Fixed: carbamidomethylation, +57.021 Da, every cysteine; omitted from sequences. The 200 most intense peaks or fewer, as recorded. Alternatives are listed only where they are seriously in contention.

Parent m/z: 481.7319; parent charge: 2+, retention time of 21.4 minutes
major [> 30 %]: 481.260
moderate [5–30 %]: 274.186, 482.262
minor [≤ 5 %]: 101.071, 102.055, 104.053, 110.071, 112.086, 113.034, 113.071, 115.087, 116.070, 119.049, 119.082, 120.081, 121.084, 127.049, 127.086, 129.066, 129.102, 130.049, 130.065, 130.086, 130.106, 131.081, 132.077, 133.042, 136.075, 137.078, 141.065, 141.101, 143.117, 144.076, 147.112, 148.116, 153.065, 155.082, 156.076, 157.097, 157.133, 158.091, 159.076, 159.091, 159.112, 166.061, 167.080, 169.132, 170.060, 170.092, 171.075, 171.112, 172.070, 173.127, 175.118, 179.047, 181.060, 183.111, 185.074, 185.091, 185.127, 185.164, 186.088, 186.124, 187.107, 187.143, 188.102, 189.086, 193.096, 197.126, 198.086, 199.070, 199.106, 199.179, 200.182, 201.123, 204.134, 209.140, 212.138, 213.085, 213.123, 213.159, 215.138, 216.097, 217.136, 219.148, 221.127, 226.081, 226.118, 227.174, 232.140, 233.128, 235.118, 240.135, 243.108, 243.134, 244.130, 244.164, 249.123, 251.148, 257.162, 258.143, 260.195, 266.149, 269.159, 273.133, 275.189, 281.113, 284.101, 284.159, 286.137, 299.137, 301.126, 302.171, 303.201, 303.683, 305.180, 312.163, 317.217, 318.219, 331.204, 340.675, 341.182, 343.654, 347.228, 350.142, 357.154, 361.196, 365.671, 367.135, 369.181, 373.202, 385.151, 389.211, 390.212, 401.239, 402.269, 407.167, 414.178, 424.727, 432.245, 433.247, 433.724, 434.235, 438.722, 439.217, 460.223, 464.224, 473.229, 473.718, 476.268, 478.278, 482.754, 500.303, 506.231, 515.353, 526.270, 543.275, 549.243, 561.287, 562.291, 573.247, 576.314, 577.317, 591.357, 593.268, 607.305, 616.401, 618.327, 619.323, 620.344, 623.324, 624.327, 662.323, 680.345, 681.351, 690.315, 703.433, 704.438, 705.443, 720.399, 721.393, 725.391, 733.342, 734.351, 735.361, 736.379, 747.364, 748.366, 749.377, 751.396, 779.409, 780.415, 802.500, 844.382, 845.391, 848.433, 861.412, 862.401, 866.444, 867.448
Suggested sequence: TNWEDGLK
Certainty: very strong
Close rivals: none close
Molecular formula: C42H63N11O15 | Calculated mass: 961.4505 Da | Explained intensity: 13% | Bond coverage: 7 of 7 | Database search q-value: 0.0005 | Precursor neutral mass: 961.449 Da | Residues the ladder does not order: none
Peak labels:
mz,ion
147.112,y1
260.195,y2
317.217,y3
432.245,y4
561.287,y5
747.364,y6
861.412,y7
216.097,b2
129.102,y1-H2O
130.086,y1-NH3
543.275,y5-H2O
365.671,y6-NH3²⁺
844.382,y7-NH3
198.086,b2-H2O
199.070,b2-NH3
385.151,b3-NH3
188.102,a2
286.137,int(DGL)
102.055,Imm-E
159.091,Imm-W
148.116,y1+i
318.219,y3+i
433.247,y4+i
562.291,y5+i
748.366,y6+i
845.391,y7-NH3+i
Likely interfering peptide: TGVSTLVVGK (2+, m/z 480.79): b2 159.076, y2 204.134, b3 258.143, y3 303.201, y4 402.269, y5 515.353, y6 616.401, y7 703.433, y8 802.500

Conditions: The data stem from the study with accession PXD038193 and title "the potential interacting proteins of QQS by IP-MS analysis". The sample was obtained from Arabidopsis thaliana. Sample details: material: anthers; time: flower stage 12-15; genotype: wild type; extract: anti-FLAG immunoprecipitation. The protease used was trypsin. The instrument was LTQ, and the fragmentation method was HCD.